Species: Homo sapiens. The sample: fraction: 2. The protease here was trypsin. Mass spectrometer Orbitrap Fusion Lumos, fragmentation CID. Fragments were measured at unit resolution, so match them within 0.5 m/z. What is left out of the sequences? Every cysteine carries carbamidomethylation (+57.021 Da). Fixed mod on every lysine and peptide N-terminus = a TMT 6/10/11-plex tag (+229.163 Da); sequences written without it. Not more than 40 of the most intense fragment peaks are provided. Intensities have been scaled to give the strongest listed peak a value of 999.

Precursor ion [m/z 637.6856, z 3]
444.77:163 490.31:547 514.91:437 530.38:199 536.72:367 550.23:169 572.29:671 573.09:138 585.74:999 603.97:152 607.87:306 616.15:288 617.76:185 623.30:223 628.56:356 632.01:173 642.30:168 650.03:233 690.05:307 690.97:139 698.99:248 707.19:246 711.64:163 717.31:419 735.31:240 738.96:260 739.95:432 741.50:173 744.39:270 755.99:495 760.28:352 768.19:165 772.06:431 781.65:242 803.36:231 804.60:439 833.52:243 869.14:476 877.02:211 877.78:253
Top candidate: GRPCTQLQLLNPER
Estimated probability: 0.99
Not ruled out: -
Mods: only the fixed ones | Protein match: Sacsin (SACS, Q9NZJ4) | Precursor neutral mass: 1910.035 Da
Fragment matches:
y4 514.91
b8^2 585.74
b9^2 642.30
b10^2 698.99
b11^2 755.99
b12^2 804.60
y7 869.14